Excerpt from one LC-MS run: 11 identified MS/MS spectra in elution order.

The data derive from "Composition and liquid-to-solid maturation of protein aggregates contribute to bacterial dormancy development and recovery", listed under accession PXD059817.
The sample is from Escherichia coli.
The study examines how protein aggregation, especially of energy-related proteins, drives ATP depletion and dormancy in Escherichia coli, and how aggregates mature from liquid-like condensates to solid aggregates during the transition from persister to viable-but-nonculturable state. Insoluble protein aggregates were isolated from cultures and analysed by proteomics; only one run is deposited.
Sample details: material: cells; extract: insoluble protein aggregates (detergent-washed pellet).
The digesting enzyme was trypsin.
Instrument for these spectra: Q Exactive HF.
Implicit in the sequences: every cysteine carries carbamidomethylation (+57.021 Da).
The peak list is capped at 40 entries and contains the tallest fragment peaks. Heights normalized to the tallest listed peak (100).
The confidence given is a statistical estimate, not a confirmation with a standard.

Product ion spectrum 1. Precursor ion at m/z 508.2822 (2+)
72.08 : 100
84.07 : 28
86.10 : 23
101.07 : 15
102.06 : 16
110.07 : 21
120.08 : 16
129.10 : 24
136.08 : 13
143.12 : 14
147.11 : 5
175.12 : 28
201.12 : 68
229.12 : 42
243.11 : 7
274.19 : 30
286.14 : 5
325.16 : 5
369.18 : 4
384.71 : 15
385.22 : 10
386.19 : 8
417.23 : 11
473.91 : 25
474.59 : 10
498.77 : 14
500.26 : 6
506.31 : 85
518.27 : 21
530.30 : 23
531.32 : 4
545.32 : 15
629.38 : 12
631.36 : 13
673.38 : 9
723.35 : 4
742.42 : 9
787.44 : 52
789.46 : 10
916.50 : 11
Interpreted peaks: {"72.08": "immonium V", "86.10": "immonium L/I", "101.07": "immonium Q", "102.06": "immonium E", "175.12": "y1+", "201.12": "a2+", "229.12": "b2+", "243.11": "internal NQ", "286.14": "b3+", "369.18": "b4-H2O+", "385.22": "y7-H2O++", "417.23": "y3+", "530.30": "y4+", "629.38": "y5+", "787.44": "y7+", "916.50": "y8+"}
Hits: {"VEGTVLNQR": "probable, 90%"}
Calculated monoisotopic mass: 1014.5458 Da; Error: +4.0 ppm; Cleavages seen: 7 of 8; From protein: Stationary phase-inducible protein CsiE (csiE, P54901); Precursor neutral mass: 1014.550 Da

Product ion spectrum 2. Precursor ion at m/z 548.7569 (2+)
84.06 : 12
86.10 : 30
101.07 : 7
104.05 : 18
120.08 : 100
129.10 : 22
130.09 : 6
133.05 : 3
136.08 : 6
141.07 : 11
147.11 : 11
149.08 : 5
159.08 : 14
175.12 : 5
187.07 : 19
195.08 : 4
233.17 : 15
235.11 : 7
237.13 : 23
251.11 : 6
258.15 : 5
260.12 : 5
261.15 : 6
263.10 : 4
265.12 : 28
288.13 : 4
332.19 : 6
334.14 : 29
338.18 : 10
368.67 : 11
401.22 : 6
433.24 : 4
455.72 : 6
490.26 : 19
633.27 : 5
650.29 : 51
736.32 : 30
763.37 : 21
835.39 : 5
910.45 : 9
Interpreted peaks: {"86.10": "immonium L/I", "120.08": "immonium F", "129.10": "y1-H2O+", "147.11": "y1+", "159.08": "a2+", "263.10": "internal DF", "332.19": "y3+", "334.14": "b3+", "433.24": "y4+", "455.72": "y8++", "490.26": "y5+", "633.27": "y6-NH3+", "650.29": "y6+", "763.37": "y7+", "910.45": "y8+"}
Hits: {"ADFLCGTGQK": "secure, 99%"}
Calculated monoisotopic mass: 1095.5019 Da; Error: -2.4 ppm; Cleavages seen: 7 of 9; From protein: Arginine N-succinyltransferase (astA, P0AE38); Precursor neutral mass: 1095.499 Da

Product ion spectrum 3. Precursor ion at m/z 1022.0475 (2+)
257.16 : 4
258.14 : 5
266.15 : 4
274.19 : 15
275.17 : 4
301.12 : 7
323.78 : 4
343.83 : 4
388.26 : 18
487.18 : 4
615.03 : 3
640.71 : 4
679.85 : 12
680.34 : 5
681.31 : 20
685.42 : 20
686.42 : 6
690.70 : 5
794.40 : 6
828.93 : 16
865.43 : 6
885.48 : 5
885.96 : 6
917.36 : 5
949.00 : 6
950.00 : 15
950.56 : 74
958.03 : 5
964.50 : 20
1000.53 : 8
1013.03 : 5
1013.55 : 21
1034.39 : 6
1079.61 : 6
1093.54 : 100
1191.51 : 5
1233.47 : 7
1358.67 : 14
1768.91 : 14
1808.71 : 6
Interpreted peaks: {"257.16": "y2-H2O+", "258.14": "y2-NH3+", "266.15": "internal PPA", "275.17": "y2+", "388.26": "y3+", "679.85": "b13++", "681.31": "b6+", "685.42": "y6+", "794.40": "b7+", "865.43": "b8+", "949.00": "b18++", "950.56": "y9+", "964.50": "b9+", "1013.03": "parent-H2O++", "1013.55": "parent-NH3++", "1079.61": "y10+", "1093.54": "b10+", "1358.67": "b13+", "1768.91": "b17+"}
Hits: {"TGNRHDLAVEPPAPTVLQK": "secure, 99%"}
Calculated monoisotopic mass: 2042.0909 Da; Error: -5.1 ppm; Cleavages seen: 9 of 18; From protein: Phosphopentomutase (deoB, P0A6K8); Precursor neutral mass: 2042.080 Da

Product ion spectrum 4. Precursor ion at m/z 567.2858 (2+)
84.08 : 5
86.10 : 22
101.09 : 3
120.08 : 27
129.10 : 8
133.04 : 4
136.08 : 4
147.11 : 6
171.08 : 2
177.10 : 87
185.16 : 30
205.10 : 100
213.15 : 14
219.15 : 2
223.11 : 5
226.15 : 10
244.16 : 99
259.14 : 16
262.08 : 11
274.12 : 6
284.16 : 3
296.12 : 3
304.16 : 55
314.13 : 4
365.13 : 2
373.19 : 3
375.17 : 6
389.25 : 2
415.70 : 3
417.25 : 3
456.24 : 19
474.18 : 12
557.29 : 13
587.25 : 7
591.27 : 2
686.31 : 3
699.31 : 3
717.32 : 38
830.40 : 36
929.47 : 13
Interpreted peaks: {"86.10": "immonium L/I", "120.08": "immonium F", "133.04": "immonium C(cam)", "147.11": "y1+", "177.10": "a2+", "205.10": "b2+", "226.15": "y2-H2O+", "244.16": "y2+", "262.08": "internal CT", "274.12": "internal IC", "296.12": "internal TPD-H2O", "304.16": "b3+", "314.13": "internal TPD", "373.19": "internal VIC", "375.17": "internal ICT", "389.25": "a4+", "415.70": "y7++", "417.25": "b4+", "557.29": "y5+", "699.31": "y6-H2O+", "717.32": "y6+", "830.40": "y7+", "929.47": "y8+"}
Hits: {"GFVICTPDPK": "secure, 99%"}
Calculated monoisotopic mass: 1132.5587 Da; Error: -1.4 ppm; Cleavages seen: 6 of 9; From protein: L-arabinose-binding periplasmic protein (araF, P02924); Precursor neutral mass: 1132.557 Da

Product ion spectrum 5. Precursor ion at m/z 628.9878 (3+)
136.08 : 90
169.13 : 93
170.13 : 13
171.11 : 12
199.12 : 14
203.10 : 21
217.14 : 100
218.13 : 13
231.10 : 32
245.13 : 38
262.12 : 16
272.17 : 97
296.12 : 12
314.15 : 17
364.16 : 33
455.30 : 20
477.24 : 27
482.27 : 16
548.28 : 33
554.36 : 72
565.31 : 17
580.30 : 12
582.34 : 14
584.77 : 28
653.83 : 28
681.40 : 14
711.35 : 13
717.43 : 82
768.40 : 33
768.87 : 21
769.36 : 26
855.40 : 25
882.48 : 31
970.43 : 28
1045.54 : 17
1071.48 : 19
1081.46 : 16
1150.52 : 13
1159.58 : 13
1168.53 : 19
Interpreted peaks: {"136.08": "immonium Y", "364.16": "y3+", "455.30": "b5+", "477.24": "y4+", "548.28": "y5+", "554.36": "b6+", "584.77": "y11++", "711.35": "y6+", "717.43": "b7+", "855.40": "y8+", "970.43": "y9+", "1071.48": "y10+", "1150.52": "y11-H2O+", "1168.53": "y11+"}
Hits: {"KGGVIVYPTDSGYALGCK": "secure, 99%"}
Calculated monoisotopic mass: 1883.9451 Da; Error: -1.9 ppm; Cleavages seen: 10 of 17; From protein: Uncharacterized protein YciO (yciO, P0AFR4); Precursor neutral mass: 1883.942 Da

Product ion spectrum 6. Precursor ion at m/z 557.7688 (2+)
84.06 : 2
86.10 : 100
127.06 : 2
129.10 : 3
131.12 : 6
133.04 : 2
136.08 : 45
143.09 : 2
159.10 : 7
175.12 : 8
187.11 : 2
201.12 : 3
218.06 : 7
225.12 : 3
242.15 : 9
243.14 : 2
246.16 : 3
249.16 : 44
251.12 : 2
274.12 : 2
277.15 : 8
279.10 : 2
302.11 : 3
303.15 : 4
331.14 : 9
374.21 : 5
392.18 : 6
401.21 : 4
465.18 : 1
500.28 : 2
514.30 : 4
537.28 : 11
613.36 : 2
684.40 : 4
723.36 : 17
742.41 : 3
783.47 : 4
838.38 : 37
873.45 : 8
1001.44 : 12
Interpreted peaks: {"86.10": "immonium L/I", "136.08": "immonium Y", "175.12": "y1+", "246.16": "y2+", "249.16": "a2+", "274.12": "internal DW-CO", "277.15": "b2+", "279.10": "internal YD", "302.11": "internal DW", "374.21": "y3+", "392.18": "b3+", "465.18": "internal YDW", "537.28": "y4+", "723.36": "y5+", "838.38": "y6+", "1001.44": "y7+"}
Hits: {"IYDWYQAR": "secure, 99%"}
Calculated monoisotopic mass: 1113.5243 Da; Error: -1.2 ppm; Cleavages seen: 7 of 7; From protein: Transaldolase A (talA, P0A869); Precursor neutral mass: 1113.523 Da

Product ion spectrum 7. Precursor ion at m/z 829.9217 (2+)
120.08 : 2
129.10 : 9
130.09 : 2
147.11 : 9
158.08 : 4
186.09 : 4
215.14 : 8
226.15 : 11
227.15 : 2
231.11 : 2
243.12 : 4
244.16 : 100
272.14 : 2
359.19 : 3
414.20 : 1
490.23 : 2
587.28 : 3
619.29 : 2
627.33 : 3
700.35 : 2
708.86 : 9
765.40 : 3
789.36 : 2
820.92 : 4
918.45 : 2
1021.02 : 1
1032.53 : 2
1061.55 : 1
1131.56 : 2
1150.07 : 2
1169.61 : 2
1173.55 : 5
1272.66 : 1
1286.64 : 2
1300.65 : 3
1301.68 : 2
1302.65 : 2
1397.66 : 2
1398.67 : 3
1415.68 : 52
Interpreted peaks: {"120.08": "immonium F", "130.09": "y1-NH3+", "147.11": "y1+", "186.09": "internal GQ", "215.14": "a2+", "244.16": "y2+", "490.23": "y4+", "619.29": "y5-H2O+", "627.33": "b5+", "700.35": "y12-NH3++", "708.86": "y12++", "765.40": "y13++", "820.92": "parent-H2O++", "1032.53": "y9+", "1169.61": "b10+", "1272.66": "a11+", "1300.65": "b11+", "1397.66": "b12-H2O+", "1398.67": "b12-H2O+ M+1", "1415.68": "b12+"}
Hits: {"EIPMRPGQLFMDPK": "secure, 99%"}
Calculated monoisotopic mass: 1657.8320 Da; Error: -1.9 ppm; Cleavages seen: 7 of 13; Precursor neutral mass: 1657.829 Da

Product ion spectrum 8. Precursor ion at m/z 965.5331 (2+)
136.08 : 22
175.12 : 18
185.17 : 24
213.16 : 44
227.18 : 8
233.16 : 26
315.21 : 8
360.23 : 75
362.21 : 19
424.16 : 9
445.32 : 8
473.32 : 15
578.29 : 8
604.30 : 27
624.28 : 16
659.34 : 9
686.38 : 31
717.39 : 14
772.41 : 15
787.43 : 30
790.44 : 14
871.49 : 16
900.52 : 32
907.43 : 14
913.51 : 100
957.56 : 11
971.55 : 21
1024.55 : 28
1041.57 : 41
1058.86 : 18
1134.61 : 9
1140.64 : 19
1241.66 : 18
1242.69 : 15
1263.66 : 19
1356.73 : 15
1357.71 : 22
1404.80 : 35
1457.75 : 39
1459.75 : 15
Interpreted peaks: {"185.17": "a2+", "213.16": "b2+", "360.23": "b3+", "362.21": "y4+", "445.32": "a4+", "473.32": "b4+", "604.30": "y6+", "717.39": "y7+", "772.41": "b7-H2O+", "790.44": "b7+", "871.49": "b8-H2O+", "913.51": "y9+", "1024.55": "y10-NH3+", "1041.57": "y10+", "1140.64": "y11+", "1241.66": "y12+", "1356.73": "y13+", "1457.75": "y14+"}
Hits: {"LVFITDTVQPVINQGGTK": "secure, 99%"}
Calculated monoisotopic mass: 1929.0571 Da; Error: -2.8 ppm; Cleavages seen: 11 of 17; From protein: Uncharacterized lipoprotein YbaY (ybaY, P77717); Precursor neutral mass: 1929.052 Da

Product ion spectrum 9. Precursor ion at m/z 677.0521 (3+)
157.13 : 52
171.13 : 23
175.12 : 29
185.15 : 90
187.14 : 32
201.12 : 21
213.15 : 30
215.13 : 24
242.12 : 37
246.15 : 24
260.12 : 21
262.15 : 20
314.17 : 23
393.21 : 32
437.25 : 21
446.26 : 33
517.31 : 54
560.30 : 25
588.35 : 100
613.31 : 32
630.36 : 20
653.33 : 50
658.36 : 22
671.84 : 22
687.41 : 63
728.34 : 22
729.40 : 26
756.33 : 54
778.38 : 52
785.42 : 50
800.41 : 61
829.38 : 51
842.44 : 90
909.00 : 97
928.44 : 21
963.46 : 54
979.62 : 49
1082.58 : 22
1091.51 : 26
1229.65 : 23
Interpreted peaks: {"175.12": "y1+", "260.12": "internal TGT", "262.15": "y2+", "517.31": "y5+", "588.35": "y6+", "687.41": "y7+", "909.00": "y17++", "1082.58": "b10+", "1229.65": "b11+"}
Hits: {"VLPDRIETGTFLVAAAISR": "probable, 90%"}
Calculated monoisotopic mass: 2028.1368 Da; Error: -1.1 ppm; Cleavages seen: 8 of 18; From protein: UDP-N-acetylglucosamine 1-carboxyvinyltransferase (murA, Q8X9J9); Precursor neutral mass: 2028.134 Da
Probable co-eluting peptide: EFHLDNPSQYFTDYVR (3+, m/z 677.64): y3+ 437.25, y5+ 653.33, b6+ 756.33, y7+ 963.46, y8+ 1091.51

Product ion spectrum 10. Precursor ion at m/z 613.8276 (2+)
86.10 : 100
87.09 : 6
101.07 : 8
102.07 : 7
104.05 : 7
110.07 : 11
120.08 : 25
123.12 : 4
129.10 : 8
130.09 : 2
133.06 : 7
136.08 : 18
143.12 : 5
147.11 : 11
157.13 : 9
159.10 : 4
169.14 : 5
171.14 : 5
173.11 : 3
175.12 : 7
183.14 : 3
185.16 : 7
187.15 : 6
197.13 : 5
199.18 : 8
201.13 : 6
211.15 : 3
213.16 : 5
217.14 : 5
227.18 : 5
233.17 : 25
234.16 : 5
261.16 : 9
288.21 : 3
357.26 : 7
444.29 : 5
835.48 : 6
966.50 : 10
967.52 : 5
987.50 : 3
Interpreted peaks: {"86.10": "immonium L/I", "104.05": "immonium M", "120.08": "immonium F", "130.09": "y1-NH3+", "136.08": "immonium Y", "211.15": "internal PL", "233.17": "a2+", "261.16": "b2+", "357.26": "y3+", "444.29": "y4+", "966.50": "y8+"}
Hits: {"LFMDYLSPLK": "probable, 90%"}
Calculated monoisotopic mass: 1225.6417 Da; Error: -0.8 ppm; Cleavages seen: 3 of 9; From protein: Peptide deformylase (def, P0A6K5); Precursor neutral mass: 1225.641 Da

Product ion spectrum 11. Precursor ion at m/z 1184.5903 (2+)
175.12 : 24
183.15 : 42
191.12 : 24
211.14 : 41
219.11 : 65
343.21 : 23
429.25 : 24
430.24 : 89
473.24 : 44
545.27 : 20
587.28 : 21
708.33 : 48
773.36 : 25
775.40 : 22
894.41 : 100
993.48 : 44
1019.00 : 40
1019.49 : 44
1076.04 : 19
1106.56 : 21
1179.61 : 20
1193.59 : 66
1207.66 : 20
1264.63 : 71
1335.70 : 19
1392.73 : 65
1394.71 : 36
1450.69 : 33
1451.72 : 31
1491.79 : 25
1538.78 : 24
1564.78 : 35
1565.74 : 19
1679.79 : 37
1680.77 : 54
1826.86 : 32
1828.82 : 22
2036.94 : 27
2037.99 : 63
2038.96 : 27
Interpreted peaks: {"175.12": "y1+", "183.15": "internal LP-CO", "191.12": "a2+", "211.14": "internal LP", "219.11": "b2+", "343.21": "y3+", "429.25": "b4+", "430.24": "y4+", "473.24": "internal PLFD", "545.27": "y5+", "587.28": "internal PLFDN", "708.33": "y6+", "773.36": "internal PLFDNW", "894.41": "y7+", "993.48": "y8+", "1019.00": "y17++", "1106.56": "y9+", "1193.59": "y10+", "1264.63": "y11+", "1450.69": "y12+", "1564.78": "y13+", "1679.79": "y14+", "1826.86": "y15+"}
Hits: {"AFLPLFDNWASLVWYDSPAR": "secure, 99%"}
Calculated monoisotopic mass: 2367.1688 Da; Error: -1.2 ppm; Cleavages seen: 17 of 19; From protein: 3-demethoxyubiquinol 3-hydroxylase (ubiF, P75728); Precursor neutral mass: 2367.166 Da